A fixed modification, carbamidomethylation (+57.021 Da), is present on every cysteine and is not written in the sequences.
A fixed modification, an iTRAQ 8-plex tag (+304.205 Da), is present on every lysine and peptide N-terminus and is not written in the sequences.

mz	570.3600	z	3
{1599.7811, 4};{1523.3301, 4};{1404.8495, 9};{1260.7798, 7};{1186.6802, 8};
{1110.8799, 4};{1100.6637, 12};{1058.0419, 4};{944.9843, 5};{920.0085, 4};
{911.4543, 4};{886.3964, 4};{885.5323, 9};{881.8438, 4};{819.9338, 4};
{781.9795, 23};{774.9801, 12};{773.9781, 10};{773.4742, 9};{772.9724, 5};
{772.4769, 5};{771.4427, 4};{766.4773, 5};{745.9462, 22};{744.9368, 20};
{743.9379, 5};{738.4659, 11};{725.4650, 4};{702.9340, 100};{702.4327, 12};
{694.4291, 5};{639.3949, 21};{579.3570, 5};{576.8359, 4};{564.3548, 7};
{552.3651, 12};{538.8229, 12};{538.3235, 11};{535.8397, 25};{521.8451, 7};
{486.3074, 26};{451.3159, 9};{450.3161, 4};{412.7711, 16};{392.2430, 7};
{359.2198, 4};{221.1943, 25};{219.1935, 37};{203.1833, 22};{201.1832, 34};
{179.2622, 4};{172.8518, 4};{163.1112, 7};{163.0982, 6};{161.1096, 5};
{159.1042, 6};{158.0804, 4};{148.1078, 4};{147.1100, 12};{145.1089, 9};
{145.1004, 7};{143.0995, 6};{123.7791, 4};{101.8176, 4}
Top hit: SKFVSTK - confident
Modifications: only the fixed ones | Chemical formula: C57[13C]21H133N18[15N]3O20 | Calculated mass: 1708.0651 Da | Precursor error: -4.1 ppm | Bonds covered: 6 of 6 | Precursor neutral mass: 1708.058 Da | Order not fixed by the main ion series: none
What each peak is:
m/z 486.3074: b3++
m/z 535.8397: b4++
m/z 639.3949: y3
m/z 412.7711: b2++
m/z 552.3651: y2
m/z 738.4659: y4
m/z 451.3159: y1
m/z 885.5323: y5
m/z 564.3548: p-H2O+++
m/z 392.2430: b1
m/z 766.4773: internal-KFVS
m/z 579.3570: b5++

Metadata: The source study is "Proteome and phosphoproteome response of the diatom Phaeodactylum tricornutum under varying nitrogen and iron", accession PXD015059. The biological material was derived from Phaeodactylum tricornutum. Recorded for this sample: material: cells; fraction: fraction 2. These spectra were measured on LTQ Orbitrap Velos.